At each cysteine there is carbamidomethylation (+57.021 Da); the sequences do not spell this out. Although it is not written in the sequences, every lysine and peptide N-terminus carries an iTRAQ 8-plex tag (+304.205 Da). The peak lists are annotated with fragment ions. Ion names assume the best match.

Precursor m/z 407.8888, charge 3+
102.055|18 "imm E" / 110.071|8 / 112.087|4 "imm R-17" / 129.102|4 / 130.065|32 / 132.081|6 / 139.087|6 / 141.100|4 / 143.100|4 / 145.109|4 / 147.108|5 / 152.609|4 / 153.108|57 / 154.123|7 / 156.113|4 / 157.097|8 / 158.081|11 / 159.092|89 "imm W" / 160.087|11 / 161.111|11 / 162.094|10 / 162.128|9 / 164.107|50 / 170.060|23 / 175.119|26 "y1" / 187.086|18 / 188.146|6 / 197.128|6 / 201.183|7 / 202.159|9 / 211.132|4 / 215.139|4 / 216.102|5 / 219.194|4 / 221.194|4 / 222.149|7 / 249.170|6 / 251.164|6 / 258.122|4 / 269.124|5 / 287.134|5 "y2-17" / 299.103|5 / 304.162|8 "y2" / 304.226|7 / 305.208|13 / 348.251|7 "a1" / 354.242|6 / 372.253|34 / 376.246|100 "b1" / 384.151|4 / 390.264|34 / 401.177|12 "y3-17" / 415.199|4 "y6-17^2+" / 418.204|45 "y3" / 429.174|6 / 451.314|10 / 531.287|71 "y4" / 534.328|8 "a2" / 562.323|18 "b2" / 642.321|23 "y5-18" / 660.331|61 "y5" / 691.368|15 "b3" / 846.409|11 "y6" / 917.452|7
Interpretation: AWELNER
Confidence in the match: 0.99
Modifications: only the fixed ones; Formula: C47[13C]7H84N15[15N]O16; Error: -0.9 ppm; Bonds covered: 6 of 6; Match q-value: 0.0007; Protein's organism: Phaeodactylum tricornutum; Precursor neutral mass: 1220.645 Da; Order taken from the database: none

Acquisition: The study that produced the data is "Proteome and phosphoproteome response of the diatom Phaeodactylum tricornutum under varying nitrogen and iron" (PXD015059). Sample origin: Phaeodactylum tricornutum. Trypsin digestion, iTRAQ 8-plex labelling, fractionation, IMAC phosphopeptide enrichment for phospho runs, LC-MS/MS on LTQ Orbitrap Velos or Velos Pro. Recorded for this sample: material: cells. Proteolytic enzyme: trypsin. The peptides were measured on LTQ Orbitrap Velos.